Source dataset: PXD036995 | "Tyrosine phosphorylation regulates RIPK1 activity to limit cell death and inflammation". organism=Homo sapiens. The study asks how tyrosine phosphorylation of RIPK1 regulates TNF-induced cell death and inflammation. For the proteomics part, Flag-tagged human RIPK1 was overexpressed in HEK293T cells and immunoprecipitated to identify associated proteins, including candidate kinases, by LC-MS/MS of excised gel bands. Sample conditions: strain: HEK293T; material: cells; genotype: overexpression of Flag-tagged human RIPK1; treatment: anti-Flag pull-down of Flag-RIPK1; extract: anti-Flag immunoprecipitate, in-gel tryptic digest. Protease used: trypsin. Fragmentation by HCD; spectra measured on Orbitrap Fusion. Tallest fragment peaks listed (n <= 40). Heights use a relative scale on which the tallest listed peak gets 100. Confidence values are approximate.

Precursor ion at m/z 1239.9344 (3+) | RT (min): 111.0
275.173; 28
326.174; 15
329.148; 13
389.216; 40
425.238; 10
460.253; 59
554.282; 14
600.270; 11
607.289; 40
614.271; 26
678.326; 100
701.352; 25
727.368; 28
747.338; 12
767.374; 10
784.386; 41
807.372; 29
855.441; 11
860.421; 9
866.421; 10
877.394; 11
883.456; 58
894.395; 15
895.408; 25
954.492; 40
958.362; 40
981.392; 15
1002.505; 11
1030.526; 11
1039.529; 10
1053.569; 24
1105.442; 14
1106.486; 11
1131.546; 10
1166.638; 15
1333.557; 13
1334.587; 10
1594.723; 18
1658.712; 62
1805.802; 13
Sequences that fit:
#1 DVAQEALGVAVIGIDEGQFFPDIVEFC[+47.9847]EAM[+15.9949]ANAGK | 90%
Mods: trioxidation on C27 and oxidation on M30; Calculated mass: 3716.7226 Da; Backbone bonds with an ion: 16 of 34; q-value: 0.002; Source protein: Thymidine kinase, cytosolic (TK1, P04183); Position in protein: 83-117; Taxon: Homo sapiens; Residues the ladder does not order: D1-L7, G13-F20, P21-I23, V24-E25, A33-K35
Matched peaks:
275.17 y3
326.17 internal PDI
329.15 internal AQE
389.22 y4
425.24 internal PDIV
460.25 y5
554.28 internal PDIVE
607.29 y6
678.33 y7
701.35 internal PDIVEF
727.37 b7
784.39 b8
807.37 y8
866.42 b9-17
883.46 b9
894.40 y16-18(2+)
954.49 b10
958.36 y9
1053.57 b11
1105.44 y10
1166.64 b12
1333.56 y12
1594.72 y15-64
1658.71 y15